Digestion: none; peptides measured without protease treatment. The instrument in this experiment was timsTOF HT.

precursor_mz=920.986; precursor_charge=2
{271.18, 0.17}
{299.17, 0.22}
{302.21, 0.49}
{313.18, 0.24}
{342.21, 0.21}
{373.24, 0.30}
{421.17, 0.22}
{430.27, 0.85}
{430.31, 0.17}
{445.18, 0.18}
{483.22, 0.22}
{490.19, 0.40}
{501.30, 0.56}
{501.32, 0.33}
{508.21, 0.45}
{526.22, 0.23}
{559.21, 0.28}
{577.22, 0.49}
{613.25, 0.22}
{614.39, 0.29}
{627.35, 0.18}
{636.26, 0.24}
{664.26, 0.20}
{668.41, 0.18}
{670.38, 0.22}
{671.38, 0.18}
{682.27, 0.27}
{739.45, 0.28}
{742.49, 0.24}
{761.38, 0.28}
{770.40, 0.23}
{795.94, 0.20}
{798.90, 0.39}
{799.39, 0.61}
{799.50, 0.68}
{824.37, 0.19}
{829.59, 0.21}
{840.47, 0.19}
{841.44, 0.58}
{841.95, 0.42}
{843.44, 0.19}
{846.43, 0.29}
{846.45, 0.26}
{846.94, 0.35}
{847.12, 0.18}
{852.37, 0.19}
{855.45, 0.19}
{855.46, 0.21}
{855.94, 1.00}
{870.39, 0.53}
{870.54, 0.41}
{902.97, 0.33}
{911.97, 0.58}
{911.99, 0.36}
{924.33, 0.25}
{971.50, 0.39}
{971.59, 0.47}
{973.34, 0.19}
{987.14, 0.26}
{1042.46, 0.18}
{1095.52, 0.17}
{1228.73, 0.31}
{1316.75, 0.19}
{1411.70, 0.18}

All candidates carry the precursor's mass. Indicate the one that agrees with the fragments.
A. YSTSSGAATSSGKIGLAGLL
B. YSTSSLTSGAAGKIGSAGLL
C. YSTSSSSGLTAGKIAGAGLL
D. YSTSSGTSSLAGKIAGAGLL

Option: C; peptide: YSTSSSSGLTAGKIAGAGLL. b and y ions matched to peaks: 6 for A, 6 for B, 18 for C and 14 for D.

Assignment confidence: very strong, 99%
Fragment annotation:
- 302.21: y3
- 373.24: y4
- 421.17: b4-H2O
- 430.27: y5
- 501.30: y6
- 508.21: b5-H2O
- 526.22: b5
- 613.25: b6
- 614.39: y7
- 682.27: b7-H2O
- 742.49: y8
- 761.38: b17-H2O++
- 795.94: y18++
- 798.90: b18++
- 799.50: y9
- 846.43: b19-H2O++
- 846.94: b19-NH3++
- 852.37: b9-H2O
- 855.45: b19++
- 870.39: b9
- 870.54: y10
- 911.97: prec-H2O++
- 971.59: y11
- 1042.46: b11
- 1228.73: y14
- 1411.70: b15